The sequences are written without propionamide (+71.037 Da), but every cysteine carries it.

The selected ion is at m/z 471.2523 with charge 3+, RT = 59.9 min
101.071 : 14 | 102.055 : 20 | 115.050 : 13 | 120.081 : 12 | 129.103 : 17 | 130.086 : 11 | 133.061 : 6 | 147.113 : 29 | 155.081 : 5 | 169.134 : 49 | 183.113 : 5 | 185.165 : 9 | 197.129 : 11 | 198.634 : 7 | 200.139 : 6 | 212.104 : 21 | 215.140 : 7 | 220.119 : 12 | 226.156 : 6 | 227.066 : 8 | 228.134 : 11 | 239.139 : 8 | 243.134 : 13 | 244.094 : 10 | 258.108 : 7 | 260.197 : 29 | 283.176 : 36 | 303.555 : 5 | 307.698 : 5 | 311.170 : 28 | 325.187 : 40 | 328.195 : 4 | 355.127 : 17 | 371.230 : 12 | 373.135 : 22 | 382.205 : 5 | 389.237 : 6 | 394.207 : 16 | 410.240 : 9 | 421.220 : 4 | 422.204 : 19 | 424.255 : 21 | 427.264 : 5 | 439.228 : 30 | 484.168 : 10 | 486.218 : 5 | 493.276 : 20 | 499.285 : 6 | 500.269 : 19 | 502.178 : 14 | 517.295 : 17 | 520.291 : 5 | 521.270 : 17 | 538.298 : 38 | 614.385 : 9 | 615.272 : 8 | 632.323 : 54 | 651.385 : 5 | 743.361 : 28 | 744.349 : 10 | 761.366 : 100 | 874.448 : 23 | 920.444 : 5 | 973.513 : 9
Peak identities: 147.11 = y1 +K, 260.20 = y2 +L, 389.24 = y3 +E, 517.30 = y4 +Q, 632.32 = y5 +D, 761.37 = y6 +E, 874.45 = y7 +L, 973.51 = y8 +V, 115.05 = b2 +GG, 212.10 = b3 +P, 311.17 = b4 +V, 439.23 = b5 +Q, 538.30 = b6 +V, 651.39 = b7 +L, 129.10 = y1-H2O, 130.09 = y1-NH3, 371.23 = y3-H2O, 499.29 = y4-H2O, 500.27 = y4-NH3, 743.36 = y6-H2O, 744.35 = y6-NH3, 421.22 = b5-H2O, 422.20 = b5-NH3, 520.29 = b6-H2O, 521.27 = b6-NH3, 283.18 = a4, 155.08 = GP internal, 169.13 = PV-CO internal, 197.13 = PV internal, 200.14 = VQ-CO internal, 215.14 = LE-CO internal, 228.13 = VQ internal, 243.13 = LE internal, 244.09 = DQ internal, 258.11 = QE internal, 325.19 = PVQ internal, 355.13 = EDQ-H2O internal, 373.14 = EDQ internal, 382.21 = GPVQ internal, 424.26 = PVQV internal, 486.22 = LEDQ internal, 502.18 = EDQE internal, 101.07 = imm. Q, 102.06 = imm. E
First choice: GGPVQVLEDQELK, firm, 99%
Calculated mass: 1410.7355 Da
Error: -0.3 ppm
Explained intensity: 84%
Bonds covered: 11 of 12
Source protein: Methanethiol oxidase (SELENBP1, Q2KJ32)
Protein positions: 358-370
Organism: Bos taurus
Measured neutral mass: 1410.735 Da
Order taken from the database: none

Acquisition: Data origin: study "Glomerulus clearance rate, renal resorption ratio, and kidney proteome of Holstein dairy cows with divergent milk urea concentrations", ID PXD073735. The sample originates from Bos taurus. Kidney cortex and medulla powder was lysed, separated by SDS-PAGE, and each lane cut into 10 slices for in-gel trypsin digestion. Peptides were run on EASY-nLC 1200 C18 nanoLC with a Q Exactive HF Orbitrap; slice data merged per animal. Sample details: strain: German Holstein; material: kidney cortex and medulla; medium: total mixed ration, 15% crude protein. Protein cleavage by trypsin. Instrument: Q Exactive HF.